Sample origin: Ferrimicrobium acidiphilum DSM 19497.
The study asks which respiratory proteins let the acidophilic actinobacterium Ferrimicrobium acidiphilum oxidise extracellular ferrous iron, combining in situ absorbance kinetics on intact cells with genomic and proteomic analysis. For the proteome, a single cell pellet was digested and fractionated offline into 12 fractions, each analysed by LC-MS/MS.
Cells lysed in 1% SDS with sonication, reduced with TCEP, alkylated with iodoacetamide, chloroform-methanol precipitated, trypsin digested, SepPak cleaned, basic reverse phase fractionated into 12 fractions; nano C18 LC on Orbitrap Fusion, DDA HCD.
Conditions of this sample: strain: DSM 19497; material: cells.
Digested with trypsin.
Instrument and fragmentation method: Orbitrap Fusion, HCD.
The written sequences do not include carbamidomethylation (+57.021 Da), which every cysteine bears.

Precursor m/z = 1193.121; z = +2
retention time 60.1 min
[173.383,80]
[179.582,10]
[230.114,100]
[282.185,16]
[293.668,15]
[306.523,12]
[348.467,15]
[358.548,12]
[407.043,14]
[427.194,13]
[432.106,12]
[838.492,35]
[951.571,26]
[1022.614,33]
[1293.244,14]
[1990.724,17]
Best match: LAPIALQMLASIDEETVNFVPN - tentative, 60%
Marked peaks: 230.114 y2, 282.185 b3, 838.492 b8, 951.571 b9, 1022.614 b10